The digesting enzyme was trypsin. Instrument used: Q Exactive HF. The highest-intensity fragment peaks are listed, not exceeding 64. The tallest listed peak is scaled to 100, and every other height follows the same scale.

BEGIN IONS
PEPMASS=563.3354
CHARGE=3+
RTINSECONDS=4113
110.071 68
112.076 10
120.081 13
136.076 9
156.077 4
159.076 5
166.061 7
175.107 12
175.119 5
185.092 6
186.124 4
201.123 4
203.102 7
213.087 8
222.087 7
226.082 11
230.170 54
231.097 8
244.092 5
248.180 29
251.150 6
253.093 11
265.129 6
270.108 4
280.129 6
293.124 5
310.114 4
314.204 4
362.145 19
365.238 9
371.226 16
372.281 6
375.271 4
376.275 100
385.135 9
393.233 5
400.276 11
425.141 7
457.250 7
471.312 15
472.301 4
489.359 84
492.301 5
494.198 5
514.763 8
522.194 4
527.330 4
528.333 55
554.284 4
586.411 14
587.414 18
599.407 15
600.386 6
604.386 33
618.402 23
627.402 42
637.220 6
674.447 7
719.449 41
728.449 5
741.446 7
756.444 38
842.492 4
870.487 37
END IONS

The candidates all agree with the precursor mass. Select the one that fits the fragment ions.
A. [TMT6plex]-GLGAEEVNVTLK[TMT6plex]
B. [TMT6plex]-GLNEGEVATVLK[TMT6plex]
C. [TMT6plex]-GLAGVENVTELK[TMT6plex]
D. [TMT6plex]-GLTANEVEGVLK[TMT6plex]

Answer: C

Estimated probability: 99%
Annotated peaks: 376.275 = y(1), 489.359 = y(2), 618.402 = y(3), 719.449 = y(4), 400.276 = b(2), 471.312 = b(3), 528.333 = b(4), 627.402 = b(5), 756.444 = b(6), 870.487 = b(7), 600.386 = y(3)-18, 372.281 = a(2), 599.407 = a(5), 728.449 = a(6), 842.492 = a(7), 201.123 = VT internal, 203.102 = TE-28 internal, 213.087 = TE-18 internal, 226.082 = EN-18 internal, 231.097 = TE internal, 244.092 = EN internal, 230.170 = tag ion